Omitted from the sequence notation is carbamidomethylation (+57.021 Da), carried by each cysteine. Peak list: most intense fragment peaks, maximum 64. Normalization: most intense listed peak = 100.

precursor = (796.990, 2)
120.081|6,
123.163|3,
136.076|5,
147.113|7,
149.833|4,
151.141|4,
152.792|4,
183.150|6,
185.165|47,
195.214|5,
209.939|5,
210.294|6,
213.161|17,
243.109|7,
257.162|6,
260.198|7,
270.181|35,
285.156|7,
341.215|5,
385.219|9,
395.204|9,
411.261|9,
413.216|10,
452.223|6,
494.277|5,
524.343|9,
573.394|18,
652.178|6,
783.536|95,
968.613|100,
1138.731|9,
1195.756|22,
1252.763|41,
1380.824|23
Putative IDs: {"VLGAGGGIGQPLSLLLK": "99%"}
Share of listed intensity explained: 83%; Backbone bonds with an ion: 10 of 16; Taxon: Trichoplusia ni; Observed mass: 1591.965 Da; Peptide ends: one end was not made by the enzyme
Identified fragments:
ion	m/z
y1	147.11
a2	185.17
b2	213.16
int GAGG	243.11
y2	260.20
b3	270.18
int GGGI	285.16
b4	341.22
int PLSL	411.26
b7-H2O	494.28
int PLSLL	524.34
y5	573.39
y7	783.54
y9	968.61
y11	1138.73
y12	1195.76
y13	1252.76
y15	1380.82

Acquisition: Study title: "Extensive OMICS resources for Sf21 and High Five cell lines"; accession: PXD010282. Species listed for the study: Spodoptera frugiperda and Trichoplusia ni. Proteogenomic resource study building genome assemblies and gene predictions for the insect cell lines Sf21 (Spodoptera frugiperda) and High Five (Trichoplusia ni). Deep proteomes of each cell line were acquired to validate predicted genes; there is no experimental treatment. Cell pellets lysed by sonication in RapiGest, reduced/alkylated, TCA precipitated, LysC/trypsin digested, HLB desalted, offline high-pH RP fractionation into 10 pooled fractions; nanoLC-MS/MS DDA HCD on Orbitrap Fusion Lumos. The peptides result from digestion with trypsin. Peaks come from MaxQuant's processed lists, in which most multiply charged fragments are given as 1+.